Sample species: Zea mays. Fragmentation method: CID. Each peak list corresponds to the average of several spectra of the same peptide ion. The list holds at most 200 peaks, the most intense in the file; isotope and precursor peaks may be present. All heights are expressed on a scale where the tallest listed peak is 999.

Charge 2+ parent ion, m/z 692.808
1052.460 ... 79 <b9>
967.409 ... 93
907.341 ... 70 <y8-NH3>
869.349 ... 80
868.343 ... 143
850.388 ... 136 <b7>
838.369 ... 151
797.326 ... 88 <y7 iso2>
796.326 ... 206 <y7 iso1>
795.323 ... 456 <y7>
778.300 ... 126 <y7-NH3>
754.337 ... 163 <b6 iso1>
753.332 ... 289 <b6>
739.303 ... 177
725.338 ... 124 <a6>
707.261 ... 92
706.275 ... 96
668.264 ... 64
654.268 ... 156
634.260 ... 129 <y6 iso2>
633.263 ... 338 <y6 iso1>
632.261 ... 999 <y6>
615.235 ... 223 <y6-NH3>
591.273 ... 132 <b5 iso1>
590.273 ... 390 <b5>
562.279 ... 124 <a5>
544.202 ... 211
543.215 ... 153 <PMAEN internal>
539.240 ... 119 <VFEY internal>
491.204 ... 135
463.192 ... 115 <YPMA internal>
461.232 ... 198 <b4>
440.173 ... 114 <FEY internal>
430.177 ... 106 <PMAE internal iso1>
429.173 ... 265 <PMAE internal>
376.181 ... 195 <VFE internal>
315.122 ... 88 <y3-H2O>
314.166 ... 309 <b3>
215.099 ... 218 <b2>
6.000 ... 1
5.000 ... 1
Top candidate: DVVFEYPMAENA [very high, 99%]
Modifications: none | Explained intensity: 81% | Bonds covered: 7 of 11